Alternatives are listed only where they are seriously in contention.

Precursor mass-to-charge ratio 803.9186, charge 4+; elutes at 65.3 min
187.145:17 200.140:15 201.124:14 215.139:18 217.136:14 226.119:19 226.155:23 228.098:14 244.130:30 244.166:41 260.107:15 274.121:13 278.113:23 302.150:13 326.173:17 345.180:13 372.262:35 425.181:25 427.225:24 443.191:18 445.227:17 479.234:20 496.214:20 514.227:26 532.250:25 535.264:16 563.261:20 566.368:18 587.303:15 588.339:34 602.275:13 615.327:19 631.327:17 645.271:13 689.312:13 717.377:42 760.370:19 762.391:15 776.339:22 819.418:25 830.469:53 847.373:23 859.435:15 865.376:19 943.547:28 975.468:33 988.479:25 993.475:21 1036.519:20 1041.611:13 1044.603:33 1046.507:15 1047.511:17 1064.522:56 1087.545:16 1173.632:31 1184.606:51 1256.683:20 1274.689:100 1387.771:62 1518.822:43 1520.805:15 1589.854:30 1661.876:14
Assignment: KAPGFGGFGSSAVSGGSTAAMITETIIETDKPK, probability 90%
Modified residues: none | Calculated mass: 3211.6071 Da | Matched intensity: 61% | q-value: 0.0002 | Observed mass: 3211.645 Da | Residues the ladder does not order: K1-A2, P3-G7, V13-A19, T29-D30, P32-K33
Marked peaks: {"internal-IT-CO": 187.145, "b2": 200.140, "internal-IT": 215.139, "internal-APG": 226.119, "y2-H2O": 226.155, "internal-DK": 244.130, "y2": 244.166, "internal-AAM": 274.121, "internal-PGF": 302.150, "internal-TDK": 345.180, "y3": 372.262, "internal-PGFGGF": 563.261, "y5": 588.339, "b7": 615.327, "y6": 717.377, "b8": 762.391, "b9": 819.418, "y7": 830.469, "y8": 943.547, "b11-H2O": 975.468, "b11": 993.475, "a12": 1036.519, "y9": 1044.603, "b12-H2O": 1046.507, "b12-H2O isotope": 1047.511, "b12": 1064.522, "y10": 1173.632, "y11-H2O": 1256.683, "y11": 1274.689, "y12": 1387.771, "y13": 1518.822, "y14": 1589.854}
Looks chimeric with: YNFPVEVEVPMER (2+), giving b2 278.113, b3 425.181, y5 631.327, y6 760.370, y7 859.435, y8 988.479, y9 1087.545, y10 1184.606

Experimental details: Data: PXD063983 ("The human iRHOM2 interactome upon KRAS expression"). organism=Homo sapiens. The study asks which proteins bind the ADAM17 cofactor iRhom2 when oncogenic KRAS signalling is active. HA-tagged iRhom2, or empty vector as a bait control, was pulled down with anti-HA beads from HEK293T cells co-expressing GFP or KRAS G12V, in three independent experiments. Recorded for this sample: material: cells (anti-HA immunoprecipitate); genotype: HA-iRhom2 wild type; treatment: KRAS G12V expression; medium: DMEM high glucose with 10% FBS; extract: anti-HA pull-down, on-bead tryptic digest. The peptides result from digestion with trypsin. Fragment spectra were generated by HCD and measured on Q Exactive.